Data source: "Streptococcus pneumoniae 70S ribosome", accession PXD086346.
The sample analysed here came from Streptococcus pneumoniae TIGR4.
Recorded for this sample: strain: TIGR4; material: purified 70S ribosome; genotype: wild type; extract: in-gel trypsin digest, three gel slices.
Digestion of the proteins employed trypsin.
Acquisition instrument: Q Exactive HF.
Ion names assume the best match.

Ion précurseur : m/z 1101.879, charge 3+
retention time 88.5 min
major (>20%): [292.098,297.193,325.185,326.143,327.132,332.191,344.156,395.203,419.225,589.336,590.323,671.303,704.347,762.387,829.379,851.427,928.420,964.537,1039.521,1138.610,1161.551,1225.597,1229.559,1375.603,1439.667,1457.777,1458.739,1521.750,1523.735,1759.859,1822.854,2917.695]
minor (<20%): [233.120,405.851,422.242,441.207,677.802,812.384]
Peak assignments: 332.19 y3 | 419.23 y4 | 589.34 y6 | 704.35 y7 | 851.43 y8 | 1225.60 y11 | 1521.75 y14 | 1822.85 y16 | 344.16 b3 | 441.21 b4 | 1457.78 y14-CH4SO | 326.14 b3-H2O | 327.13 b3-NH3 | 1161.55 b21-H2O++ | 297.19 int PAK | 325.19 int LPN
Best candidate: NTQPLPNISQMSAVWDPAKNM(+15.99)LFDAVSGQK, 90%
PTMs: oxidation on M21
Calculated mass: 3302.6064 Da
Bonds covered: 10 of 29
From protein: Maltooligosaccharide ABC transporter solute-binding lipoprotein (malX, P59213)
Position in protein: 371-400
Neutral mass: 3302.615 Da
Stretches of unproven order: N1-Q3, L5-V14, W15-D16, P17-K19, N20-L22, A25-V26, G28-K30